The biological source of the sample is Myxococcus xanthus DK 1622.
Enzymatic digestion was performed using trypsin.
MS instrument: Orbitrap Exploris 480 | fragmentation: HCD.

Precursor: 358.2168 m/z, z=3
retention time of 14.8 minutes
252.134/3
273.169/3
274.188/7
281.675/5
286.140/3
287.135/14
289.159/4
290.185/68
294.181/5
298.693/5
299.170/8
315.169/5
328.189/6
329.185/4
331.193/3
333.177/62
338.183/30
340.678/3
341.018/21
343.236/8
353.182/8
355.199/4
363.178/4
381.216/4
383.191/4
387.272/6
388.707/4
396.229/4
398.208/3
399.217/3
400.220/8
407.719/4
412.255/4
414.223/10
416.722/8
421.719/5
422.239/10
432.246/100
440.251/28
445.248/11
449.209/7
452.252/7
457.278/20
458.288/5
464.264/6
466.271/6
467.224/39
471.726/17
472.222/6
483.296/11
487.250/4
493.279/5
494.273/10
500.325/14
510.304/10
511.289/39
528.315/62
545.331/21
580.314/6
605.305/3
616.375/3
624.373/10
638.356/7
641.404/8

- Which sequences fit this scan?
  * KLTNALVDAK, probability 98%

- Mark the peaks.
  273.17 [y5++], 286.14 [internal-VDA], 287.14 [internal-TNA], 299.17 [internal-NAL], 315.17 [y3-H2O], 328.19 [internal-LVD], 329.19 [internal-LTN], 333.18 [y3], 343.24 [b3], 400.22 [internal-LTNA], 407.72 [y8-NH3++], 432.25 [y4], 440.25 [b4-NH3], 457.28 [b4], 464.26 [y9-NH3++], 510.30 [b5-H2O], 511.29 [b5-NH3], 528.32 [b5], 545.33 [y5], 624.37 [b6-NH3], 641.40 [b6]

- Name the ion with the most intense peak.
  At m/z 432.246 the ion is y4, which denotes the last 4 residues (VDAK), charge 1+.

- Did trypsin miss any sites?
  The chain stayed uncut after K1, which makes 1.